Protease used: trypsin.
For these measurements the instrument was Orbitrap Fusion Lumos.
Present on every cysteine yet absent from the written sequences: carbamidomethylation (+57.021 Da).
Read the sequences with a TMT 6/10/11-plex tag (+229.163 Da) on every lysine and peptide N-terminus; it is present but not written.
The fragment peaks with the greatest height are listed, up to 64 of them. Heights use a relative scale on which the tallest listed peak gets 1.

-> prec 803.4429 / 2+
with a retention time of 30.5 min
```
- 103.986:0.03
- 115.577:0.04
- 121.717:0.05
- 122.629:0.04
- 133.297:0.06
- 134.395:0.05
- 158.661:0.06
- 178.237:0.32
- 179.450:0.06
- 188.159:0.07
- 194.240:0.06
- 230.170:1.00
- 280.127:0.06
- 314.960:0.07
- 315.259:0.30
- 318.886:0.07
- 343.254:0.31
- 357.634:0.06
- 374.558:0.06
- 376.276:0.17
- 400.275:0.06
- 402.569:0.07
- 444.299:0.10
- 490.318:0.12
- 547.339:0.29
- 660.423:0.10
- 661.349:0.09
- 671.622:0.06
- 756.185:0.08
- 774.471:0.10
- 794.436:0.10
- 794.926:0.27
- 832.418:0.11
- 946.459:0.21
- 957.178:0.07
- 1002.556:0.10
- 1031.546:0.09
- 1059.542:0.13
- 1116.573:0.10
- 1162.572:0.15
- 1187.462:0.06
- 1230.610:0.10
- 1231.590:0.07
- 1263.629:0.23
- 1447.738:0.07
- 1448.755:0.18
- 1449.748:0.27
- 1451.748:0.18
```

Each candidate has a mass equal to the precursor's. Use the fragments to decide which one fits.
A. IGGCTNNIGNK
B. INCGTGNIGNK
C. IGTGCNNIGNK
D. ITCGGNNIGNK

Answer: D

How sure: 0.99
Identified fragments:
- intact tag, 230.170
- a1, 315.259
- b1, 343.254
- y1, 376.276
- b2, 444.299
- y2, 490.318
- y3, 547.339
- y4, 660.423
- b4, 661.349
- y5, 774.471
- precursor-18^2+, 794.436
- precursor-17^2+, 794.926
- b6, 832.418
- b7, 946.459
- y8, 1002.556
- a8, 1031.546
- b8, 1059.542
- b9, 1116.573
- y9, 1162.572
- b10, 1230.610
- y10, 1263.629